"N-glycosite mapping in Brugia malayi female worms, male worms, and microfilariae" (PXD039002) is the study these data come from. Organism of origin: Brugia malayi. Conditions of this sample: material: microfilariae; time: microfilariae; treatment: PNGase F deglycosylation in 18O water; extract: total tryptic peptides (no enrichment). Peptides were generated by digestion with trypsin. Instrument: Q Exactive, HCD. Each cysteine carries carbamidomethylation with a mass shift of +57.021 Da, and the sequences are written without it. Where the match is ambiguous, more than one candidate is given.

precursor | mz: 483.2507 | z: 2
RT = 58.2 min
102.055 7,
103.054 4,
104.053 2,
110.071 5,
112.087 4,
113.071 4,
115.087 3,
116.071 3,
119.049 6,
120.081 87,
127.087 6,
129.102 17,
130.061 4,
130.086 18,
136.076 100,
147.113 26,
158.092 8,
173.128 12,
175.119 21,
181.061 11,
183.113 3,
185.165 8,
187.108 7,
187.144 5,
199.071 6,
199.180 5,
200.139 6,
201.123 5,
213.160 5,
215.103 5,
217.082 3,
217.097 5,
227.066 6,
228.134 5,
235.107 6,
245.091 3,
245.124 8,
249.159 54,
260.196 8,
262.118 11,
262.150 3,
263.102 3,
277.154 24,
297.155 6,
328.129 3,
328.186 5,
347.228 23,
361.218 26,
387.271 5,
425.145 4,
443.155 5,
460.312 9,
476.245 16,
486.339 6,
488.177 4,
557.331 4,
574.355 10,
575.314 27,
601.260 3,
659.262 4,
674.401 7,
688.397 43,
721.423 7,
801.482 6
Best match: EDFNISIK [secure, 99%]
Elemental formula: C43H68N10O15; Theoretical neutral mass: 964.4866 Da; Explained intensity: 34%; Backbone bonds with an ion: 6 of 7; Source protein: Probable ATP-dependent RNA helicase DDX23 (Bma-ddx-23, A0A0J9Y3N8); Residues: 305-312; Observed mass: 964.487 Da; Order taken from the database: E1-D2
Labelled peaks: 120.081 -> imm F, 361.218 -> y6 2+, 147.113 -> y1, 347.228 -> y3, 130.086 -> y1-NH3, 129.102 -> y1-H2O, 574.355 -> y5, 460.312 -> y4, 260.196 -> y2, 102.055 -> a1, 721.423 -> y6, 227.066 -> b2-H2O, 488.177 -> b4-H2O, 557.331 -> y5-NH3, 601.260 -> b5-H2O, 217.082 -> a2
Probable co-eluting peptide: YLIVDVSR/2 at m/z 482.78, with 175.119 -> y1, 262.150 -> y2, 277.154 -> b2, 476.245 -> y4, 575.314 -> y5, 688.397 -> y6, 801.482 -> y7